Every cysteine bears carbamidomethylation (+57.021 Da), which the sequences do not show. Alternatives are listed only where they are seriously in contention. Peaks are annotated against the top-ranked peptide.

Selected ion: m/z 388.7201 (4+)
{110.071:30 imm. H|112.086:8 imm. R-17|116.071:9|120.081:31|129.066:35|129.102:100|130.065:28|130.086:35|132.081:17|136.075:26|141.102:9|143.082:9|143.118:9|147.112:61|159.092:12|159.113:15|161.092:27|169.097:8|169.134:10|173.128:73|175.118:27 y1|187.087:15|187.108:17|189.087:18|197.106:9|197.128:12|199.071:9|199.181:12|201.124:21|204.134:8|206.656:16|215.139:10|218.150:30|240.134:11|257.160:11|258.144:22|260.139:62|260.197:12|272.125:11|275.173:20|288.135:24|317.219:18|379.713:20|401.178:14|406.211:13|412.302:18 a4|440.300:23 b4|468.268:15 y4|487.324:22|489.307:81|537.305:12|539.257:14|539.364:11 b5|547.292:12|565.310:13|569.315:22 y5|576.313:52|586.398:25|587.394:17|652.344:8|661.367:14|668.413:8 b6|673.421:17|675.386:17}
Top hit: IRGIVEESVTGVHR
Assignment confidence: good, 90%
Modified residues: none; Elemental formula: C66H114N22O21; Matched intensity: 12%; Bonds covered: 6 of 13; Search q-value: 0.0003

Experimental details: Species in the dataset: Homo sapiens and Mus musculus. Experimental condition: strain: C57BL/6; material: cerebellum; genotype: wild type; extract: whole tissue lysate (8 M urea); method: Orbitrap Exploris 480. Proteolysis: trypsin. Acquired with HCD fragmentation.